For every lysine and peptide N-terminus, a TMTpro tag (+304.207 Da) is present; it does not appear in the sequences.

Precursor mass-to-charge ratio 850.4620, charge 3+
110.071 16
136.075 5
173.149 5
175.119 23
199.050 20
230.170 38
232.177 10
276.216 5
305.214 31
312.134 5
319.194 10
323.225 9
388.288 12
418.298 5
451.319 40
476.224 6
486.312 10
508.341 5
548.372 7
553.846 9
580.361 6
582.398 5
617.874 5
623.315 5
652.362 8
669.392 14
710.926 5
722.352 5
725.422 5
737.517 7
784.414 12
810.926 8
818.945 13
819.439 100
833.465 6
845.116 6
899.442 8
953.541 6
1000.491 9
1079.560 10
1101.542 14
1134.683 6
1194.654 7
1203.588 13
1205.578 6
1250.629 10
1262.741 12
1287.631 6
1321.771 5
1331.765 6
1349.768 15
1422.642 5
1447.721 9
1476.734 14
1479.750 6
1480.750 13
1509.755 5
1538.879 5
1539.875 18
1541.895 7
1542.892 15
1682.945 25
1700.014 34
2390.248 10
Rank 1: KFSYQSVTTDDW[+31.9898]K (90%)
Modifications: dioxidation on W12
Bonds covered: 11 of 12
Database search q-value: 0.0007
Organism: Mus musculus
Order taken from the database: F2-S3
Peak labels:
110.071 16 ?
136.075 5 imm Y
173.149 5 ?
175.119 23 ?
199.050 20 ?
230.170 38 ?
232.177 10 ?
276.216 5 ?
305.214 31 intact tag
312.134 5 ?
319.194 10 ?
323.225 9 ?
388.288 12 ?
418.298 5 ?
451.319 40 y1
476.224 6 ?
486.312 10 b3^2
508.341 5 ?
548.372 7 ?
553.846 9 ?
580.361 6 ?
582.398 5 ?
617.874 5 ?
623.315 5 ?
652.362 8 y2-17
669.392 14 y2
710.926 5 ?
722.352 5 ?
725.422 5 ?
737.517 7 b1
784.414 12 y3
810.926 8 ?
818.945 13 ?
819.439 100 ?
833.465 6 ?
845.116 6 ?
899.442 8 y4
953.541 6 ?
1000.491 9 y5
1079.560 10 ?
1101.542 14 y6
1134.683 6 b4
1194.654 7 ?
1203.588 13 ?
1205.578 6 ?
1250.629 10 ?
1262.741 12 b5
1287.631 6 y8
1321.771 5 a6
1331.765 6 b6-18
1349.768 15 b6
1422.642 5 ?
1447.721 9 ?
1476.734 14 ?
1479.750 6 ?
1480.750 13 ?
1509.755 5 ?
1538.879 5 ?
1539.875 18 ?
1541.895 7 ?
1542.892 15 ?
1682.945 25 ?
1700.014 34 ?
2390.248 10 ?

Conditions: This one is from Mus musculus. Conditions of this sample: strain: C57BL/6J; genotype: wild type; mixed in run: ages 6, 15, 24 and 30 months. The proteins had been digested by trypsin. Acquisition was done on Orbitrap Fusion Lumos.